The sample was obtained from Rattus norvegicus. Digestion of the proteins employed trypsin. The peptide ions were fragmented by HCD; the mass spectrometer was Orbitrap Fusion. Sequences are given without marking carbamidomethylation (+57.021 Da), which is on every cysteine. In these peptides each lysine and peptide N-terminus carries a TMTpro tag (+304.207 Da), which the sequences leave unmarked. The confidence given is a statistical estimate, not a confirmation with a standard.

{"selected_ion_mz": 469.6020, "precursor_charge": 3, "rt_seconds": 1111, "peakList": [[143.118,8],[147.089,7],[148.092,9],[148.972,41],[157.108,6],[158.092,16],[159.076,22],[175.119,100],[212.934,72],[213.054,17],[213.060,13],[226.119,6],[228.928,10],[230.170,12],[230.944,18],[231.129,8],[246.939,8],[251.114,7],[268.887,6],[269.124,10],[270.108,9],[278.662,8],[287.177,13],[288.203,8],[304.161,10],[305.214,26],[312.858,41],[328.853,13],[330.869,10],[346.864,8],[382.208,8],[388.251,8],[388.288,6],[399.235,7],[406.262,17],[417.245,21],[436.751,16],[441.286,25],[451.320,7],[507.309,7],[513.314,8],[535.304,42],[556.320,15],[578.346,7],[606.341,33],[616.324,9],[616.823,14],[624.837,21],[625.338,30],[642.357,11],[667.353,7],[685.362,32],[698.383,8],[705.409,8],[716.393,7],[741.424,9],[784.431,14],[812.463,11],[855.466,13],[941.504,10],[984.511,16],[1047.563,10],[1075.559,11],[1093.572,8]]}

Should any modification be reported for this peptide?
No, none to report.

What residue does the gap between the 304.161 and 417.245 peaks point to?
For a gap of 113.084, the match is leucine or isoleucine (L/I), with residue mass 113.084.

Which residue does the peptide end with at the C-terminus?
It is arginine (R).

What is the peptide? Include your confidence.
TEAVERLER [secure]

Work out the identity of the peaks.
157.108 = y1-H2O, 158.092 = y1-NH3, 175.119 = y1, 278.662 = y4-NH3^2+, 287.177 = y4^2+, 304.161 = y2, 305.214 = cleaved tag, 399.235 = y3-H2O, 406.262 = b1, 417.245 = y3, 436.751 = y7^2+, 507.309 = a2, 535.304 = b2, 556.320 = y4-NH3, 578.346 = a3, 606.341 = b3, 685.362 = y5-NH3, 705.409 = b4, 784.431 = y6-NH3, 855.466 = y7-NH3, 984.511 = y8-NH3

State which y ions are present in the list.
y1, y2, y3, y4 and y7.

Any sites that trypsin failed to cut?
The missed-cleavage count is 1, with no cut after R6.